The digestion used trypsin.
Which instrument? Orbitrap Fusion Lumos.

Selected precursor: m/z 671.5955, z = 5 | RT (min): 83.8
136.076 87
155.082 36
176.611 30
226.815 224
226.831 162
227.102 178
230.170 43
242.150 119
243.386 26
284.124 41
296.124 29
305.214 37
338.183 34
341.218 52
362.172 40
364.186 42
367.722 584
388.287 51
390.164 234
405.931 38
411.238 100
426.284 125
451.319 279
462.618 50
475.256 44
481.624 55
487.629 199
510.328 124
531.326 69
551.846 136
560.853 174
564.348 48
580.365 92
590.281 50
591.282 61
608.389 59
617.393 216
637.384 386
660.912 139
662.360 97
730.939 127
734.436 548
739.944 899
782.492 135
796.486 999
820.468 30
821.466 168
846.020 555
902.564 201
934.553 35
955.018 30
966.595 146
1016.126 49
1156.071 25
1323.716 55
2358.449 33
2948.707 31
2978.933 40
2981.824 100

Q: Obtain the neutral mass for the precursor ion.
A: In daltons, 3352.941, from (m/z − 1.00728) × 5.

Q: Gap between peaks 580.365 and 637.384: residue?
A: A difference of 57.019 is observed; it matches glycine (G), residue mass 57.021.

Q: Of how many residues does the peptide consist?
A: Length: 23 residues.

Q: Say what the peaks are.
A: y1 +K(+304.21) (451.32) | y2 +E (580.37) | y3 +G (637.38) | y4 +P (734.44) | y4^2 (367.72) | y5 +S (821.47) | y5^2 (411.24) | y6 +L (934.55) | y9 +PEY (1323.72) | y9^2 (662.36) | b2^2 +(+304.21)-NK(+304.21) (426.28) | b4^2 +PA (510.33) | b5^2 +T (560.85) | b6^2 +L (617.39) | b7^2 +S (660.91) | b9^2 +TG (739.94) | b10^2 +L (796.49) | b11^2 +V (846.02) | b12^2 +I (902.56) | b13^2 +Q (966.60) | b14^2 +V (1016.13) | b5-H2O^2 (551.85) | b6-H2O^2 (608.39) | b9-H2O^2 (730.94) | internal-PG (155.08) | internal-PE (227.10) | internal-IQ (242.15) | internal-PGE (284.12) | internal-VIQ (341.22) | internal-YLS (364.19) | internal-PEY (390.16) | internal-PEYLS (590.28) | imm Y (136.08) | intact tag (305.21)

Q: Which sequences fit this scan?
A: (+304.21)-NK(+304.21)PATLSTGLVIQVPEYLSPGEK(+304.21)
Probability correct: 0.99
Alternative assignments: nothing close

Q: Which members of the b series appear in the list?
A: b2, b4, b5, b6, b7, b9, b10, b11, b12, b13 and b14.